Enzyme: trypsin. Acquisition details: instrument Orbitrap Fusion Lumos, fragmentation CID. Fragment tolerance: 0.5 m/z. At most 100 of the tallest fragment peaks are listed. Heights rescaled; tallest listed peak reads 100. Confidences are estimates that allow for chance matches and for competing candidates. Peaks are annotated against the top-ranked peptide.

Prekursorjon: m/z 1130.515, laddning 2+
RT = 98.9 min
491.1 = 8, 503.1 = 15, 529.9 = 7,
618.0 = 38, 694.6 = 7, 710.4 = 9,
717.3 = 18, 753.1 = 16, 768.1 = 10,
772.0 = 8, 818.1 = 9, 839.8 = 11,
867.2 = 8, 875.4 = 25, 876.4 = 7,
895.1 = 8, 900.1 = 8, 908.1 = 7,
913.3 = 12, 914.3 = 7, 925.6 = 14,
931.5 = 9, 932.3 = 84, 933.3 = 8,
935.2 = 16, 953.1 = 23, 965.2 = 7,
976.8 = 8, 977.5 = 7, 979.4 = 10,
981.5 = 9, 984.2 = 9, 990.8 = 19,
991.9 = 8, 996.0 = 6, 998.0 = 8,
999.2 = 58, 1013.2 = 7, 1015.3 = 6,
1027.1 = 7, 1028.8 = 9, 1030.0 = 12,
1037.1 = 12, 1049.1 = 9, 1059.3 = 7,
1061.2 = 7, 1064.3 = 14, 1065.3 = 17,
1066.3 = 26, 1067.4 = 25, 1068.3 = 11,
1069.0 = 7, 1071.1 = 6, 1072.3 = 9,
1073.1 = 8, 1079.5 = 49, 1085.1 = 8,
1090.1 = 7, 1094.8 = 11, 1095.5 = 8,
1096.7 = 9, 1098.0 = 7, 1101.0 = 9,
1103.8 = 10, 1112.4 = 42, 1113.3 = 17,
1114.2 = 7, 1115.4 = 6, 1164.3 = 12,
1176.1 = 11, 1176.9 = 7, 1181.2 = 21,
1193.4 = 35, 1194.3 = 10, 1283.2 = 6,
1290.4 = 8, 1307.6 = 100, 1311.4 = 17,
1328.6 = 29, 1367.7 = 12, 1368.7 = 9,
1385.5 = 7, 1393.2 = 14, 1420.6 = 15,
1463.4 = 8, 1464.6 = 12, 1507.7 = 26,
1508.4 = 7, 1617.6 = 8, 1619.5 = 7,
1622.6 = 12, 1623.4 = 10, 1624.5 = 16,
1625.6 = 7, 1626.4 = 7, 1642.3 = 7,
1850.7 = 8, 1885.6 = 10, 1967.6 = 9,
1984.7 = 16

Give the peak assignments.
503.1: y4
618.0: y5
717.3: y6
818.1: y7
875.4: y8
932.3: y9
1079.5: y10
1193.4: y11
1307.6: y12
1420.6: y13
1507.7: y14
1622.6: y15
1850.7: y16
999.2: y17++
753.1: b5
953.1: b7
1181.2: b9
1328.6: b10
1385.5: b11
1885.6: b16
1984.7: b17
1290.4: y12-NH3
935.2: b7-H2O
1164.3: b9-NH3
1311.4: b10-NH3
1624.5: b14-H2O
1967.6: b17-NH3
1049.1: y18++ or b8-H2O
876.4: y8 isotope
933.3: y9 isotope
1194.3: y11 isotope
1623.4: y15 isotope

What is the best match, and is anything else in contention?
* YVFC(nem)DSINNFGGTVDQVEK (99%)